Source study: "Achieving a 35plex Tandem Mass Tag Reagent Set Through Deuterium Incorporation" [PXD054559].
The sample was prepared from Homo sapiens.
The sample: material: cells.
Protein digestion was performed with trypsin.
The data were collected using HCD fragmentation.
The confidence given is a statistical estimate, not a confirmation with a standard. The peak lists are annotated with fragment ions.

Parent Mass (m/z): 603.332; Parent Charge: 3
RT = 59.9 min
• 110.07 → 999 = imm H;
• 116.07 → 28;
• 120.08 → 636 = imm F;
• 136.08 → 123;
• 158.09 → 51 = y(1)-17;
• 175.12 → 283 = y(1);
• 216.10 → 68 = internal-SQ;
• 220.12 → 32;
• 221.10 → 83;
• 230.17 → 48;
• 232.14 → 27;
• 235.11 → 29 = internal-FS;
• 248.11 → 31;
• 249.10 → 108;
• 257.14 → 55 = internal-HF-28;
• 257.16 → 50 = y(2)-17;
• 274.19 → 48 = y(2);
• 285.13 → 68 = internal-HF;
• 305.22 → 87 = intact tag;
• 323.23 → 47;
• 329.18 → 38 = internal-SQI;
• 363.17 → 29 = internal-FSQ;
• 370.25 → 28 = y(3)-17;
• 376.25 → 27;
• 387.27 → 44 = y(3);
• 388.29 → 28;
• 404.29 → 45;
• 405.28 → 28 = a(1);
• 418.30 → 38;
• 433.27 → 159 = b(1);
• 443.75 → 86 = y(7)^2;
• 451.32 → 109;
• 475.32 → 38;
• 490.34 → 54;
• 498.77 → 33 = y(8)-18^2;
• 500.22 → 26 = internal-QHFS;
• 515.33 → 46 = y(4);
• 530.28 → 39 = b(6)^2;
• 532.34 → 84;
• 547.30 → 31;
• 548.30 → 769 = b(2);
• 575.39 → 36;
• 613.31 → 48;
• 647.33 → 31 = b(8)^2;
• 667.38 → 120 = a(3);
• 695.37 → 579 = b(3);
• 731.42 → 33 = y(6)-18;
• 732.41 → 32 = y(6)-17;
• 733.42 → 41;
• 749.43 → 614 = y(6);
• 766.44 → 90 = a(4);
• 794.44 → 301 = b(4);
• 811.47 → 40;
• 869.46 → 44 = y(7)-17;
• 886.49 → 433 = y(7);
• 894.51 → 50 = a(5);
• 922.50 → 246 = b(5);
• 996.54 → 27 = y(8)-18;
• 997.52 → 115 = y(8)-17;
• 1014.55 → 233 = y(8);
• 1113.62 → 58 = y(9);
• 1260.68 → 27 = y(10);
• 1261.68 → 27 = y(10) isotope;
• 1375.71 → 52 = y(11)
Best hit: (tmtpro)-QDFVQHFSQIVR
Conf.: 0.99
Could also be: none close
Backbone bonds with an ion: 10 of 11
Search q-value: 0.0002
Source protein: Farnesyl pyrophosphate synthase (FDPS, P14324)
Protein positions: 81-92